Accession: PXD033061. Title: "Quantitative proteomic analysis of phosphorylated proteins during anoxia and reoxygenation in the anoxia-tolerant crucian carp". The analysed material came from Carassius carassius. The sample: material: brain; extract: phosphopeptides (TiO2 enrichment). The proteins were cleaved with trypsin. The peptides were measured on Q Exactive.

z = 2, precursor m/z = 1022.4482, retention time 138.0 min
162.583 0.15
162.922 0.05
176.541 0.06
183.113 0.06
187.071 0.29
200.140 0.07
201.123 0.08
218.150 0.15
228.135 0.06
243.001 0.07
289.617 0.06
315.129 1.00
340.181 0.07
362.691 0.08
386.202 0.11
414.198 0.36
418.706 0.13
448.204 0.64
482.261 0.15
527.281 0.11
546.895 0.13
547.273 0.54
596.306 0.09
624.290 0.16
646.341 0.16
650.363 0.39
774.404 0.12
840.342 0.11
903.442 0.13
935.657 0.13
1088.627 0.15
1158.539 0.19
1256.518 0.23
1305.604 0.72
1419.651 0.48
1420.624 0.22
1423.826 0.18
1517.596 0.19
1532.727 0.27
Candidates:
1. GEQVLNFS[Phospho]DAEQVVDDAK (confidence 99%)
Molecular formula: C83H131N22O36P; Mass error: -0.8 ppm; Explained intensity: 63%; Bonds covered: 10 of 17; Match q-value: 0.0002; Neutral mass: 2042.882 Da; Order not fixed by the main ion series: G1-E2, N6-A10, A17-K18
Peak identities: 187.07: b2+; 200.14: y2-H2O+; 201.12: y2-NH3+; 218.15: y2+; 228.14: int. QV; 315.13: b3+; 386.20: a4+; 414.20: b4+; 448.20: y4+; 527.28: b5+; 547.27: y5+; 646.34: y6+; 774.40: y7+; 903.44: y8+; 1305.60: y12-H3PO4+; 1419.65: y13-H3PO4+; 1532.73: y14-H3PO4+